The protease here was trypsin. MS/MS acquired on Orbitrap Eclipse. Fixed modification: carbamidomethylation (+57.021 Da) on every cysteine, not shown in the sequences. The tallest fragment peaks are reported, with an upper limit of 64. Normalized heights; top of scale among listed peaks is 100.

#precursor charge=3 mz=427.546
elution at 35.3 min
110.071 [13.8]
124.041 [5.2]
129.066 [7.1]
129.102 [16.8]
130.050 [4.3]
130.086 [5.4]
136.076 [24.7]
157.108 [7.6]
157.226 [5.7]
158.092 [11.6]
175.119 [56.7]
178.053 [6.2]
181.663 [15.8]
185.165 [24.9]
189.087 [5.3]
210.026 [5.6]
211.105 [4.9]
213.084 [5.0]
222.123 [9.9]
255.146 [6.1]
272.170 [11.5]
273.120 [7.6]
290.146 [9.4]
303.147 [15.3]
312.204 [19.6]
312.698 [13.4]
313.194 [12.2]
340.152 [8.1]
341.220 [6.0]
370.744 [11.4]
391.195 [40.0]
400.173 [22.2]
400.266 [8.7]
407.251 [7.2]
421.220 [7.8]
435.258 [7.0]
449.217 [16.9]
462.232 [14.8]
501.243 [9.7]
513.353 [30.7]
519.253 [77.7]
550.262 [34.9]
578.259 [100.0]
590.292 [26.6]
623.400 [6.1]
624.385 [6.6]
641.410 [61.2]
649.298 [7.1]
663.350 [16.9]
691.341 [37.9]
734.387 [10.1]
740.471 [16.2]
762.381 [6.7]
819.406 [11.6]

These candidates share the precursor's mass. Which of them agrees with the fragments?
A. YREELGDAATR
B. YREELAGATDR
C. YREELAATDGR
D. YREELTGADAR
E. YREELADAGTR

Option B.

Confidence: very high, 99%
Identified fragments:
578.259 → b4
519.253 → y5
175.119 → y1
391.195 → y3
691.341 → b5
550.262 → a4
590.292 → y6
136.076 → imm(Y)
663.350 → a5
449.217 → b3
303.147 → b2-17
462.232 → y4
819.406 → b7
158.092 → y1-17
734.387 → a6
501.243 → y5-18
290.146 → y2
421.220 → a3
157.108 → y1-18
273.120 → y2-17
129.066 → int. AG
762.381 → b6